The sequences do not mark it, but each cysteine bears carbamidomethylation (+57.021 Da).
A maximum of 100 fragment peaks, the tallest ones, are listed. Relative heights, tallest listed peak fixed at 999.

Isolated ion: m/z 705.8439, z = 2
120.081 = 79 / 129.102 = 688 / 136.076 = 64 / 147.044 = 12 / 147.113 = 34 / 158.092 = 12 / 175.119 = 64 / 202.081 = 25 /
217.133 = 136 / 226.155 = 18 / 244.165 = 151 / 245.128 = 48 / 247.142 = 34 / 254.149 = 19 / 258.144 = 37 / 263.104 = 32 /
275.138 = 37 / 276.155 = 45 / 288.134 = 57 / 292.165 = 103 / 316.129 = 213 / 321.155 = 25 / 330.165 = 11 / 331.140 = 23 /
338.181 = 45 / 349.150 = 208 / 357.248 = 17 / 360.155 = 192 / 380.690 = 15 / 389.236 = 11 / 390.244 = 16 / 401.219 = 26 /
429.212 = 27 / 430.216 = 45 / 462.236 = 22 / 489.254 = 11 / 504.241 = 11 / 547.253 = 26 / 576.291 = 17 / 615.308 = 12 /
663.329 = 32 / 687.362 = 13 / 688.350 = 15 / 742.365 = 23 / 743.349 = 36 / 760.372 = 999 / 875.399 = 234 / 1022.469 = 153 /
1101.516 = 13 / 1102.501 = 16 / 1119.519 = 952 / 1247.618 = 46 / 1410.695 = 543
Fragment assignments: 120.081 -> imm. F, 136.076 -> imm. Y, 158.092 -> y1-NH3, 175.119 -> y1, 217.133 -> PF-CO internal, 226.155 -> KP internal, 245.128 -> PF internal, 263.104 -> FD internal, 275.138 -> b2-NH3, 292.165 -> b2, 360.155 -> PFD internal, 380.690 -> y6++, 489.254 -> y3, 576.291 -> y4, 615.308 -> y10-H2O++, 742.365 -> y6-H2O, 743.349 -> y6-NH3, 760.372 -> y6, 875.399 -> y7, 1022.469 -> y8, 1101.516 -> y9-H2O, 1102.501 -> y9-NH3, 1119.519 -> y9, 1247.618 -> y10
Leading candidate: YKPFDPSSWQR
Estimated confidence: confident, 99%
Not ruled out: none close
Calculated mass: 1409.6728 Da
Error: +0.3 ppm
Share of listed intensity explained: 58%
Backbone bonds with an ion: 8 of 10
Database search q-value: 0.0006
Measured neutral mass: 1409.673 Da
Stretches of unproven order: P6-S7, W9-Q10

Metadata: The enzyme used for digestion was trypsin. Instrument for these spectra: Orbitrap Fusion Lumos.